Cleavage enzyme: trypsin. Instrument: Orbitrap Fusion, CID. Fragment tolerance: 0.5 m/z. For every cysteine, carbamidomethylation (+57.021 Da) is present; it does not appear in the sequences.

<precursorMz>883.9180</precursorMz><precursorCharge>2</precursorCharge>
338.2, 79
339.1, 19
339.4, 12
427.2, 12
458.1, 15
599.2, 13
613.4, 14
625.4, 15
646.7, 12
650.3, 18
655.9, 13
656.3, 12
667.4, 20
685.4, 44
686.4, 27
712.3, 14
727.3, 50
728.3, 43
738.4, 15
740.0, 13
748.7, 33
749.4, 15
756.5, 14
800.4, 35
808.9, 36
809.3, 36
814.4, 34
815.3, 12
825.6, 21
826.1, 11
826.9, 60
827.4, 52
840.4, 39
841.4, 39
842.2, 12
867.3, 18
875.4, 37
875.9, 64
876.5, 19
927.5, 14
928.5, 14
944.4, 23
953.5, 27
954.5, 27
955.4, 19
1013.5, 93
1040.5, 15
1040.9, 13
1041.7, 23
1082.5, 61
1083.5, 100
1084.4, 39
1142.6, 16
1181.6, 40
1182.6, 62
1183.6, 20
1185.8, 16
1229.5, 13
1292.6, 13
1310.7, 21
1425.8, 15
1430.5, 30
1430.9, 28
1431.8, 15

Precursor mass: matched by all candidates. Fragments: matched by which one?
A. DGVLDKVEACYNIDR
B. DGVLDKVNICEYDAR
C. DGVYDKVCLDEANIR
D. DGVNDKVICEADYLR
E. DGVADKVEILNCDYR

Final answer: E, DGVADKVEILNCDYR.

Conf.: 99%
Explained peaks:
mz,ion
338.2,y2
1082.5,y8
826.9,y14^2+
727.3,y5
685.4,b7
1181.6,y9
840.4,y6
875.4,precursor-H2O^2+
814.4,b8
748.7,y12^2+
953.5,y7
667.4,b7-H2O
1040.5,b10
458.1,b5
613.4,y4
927.5,b9
815.3,b8 isotope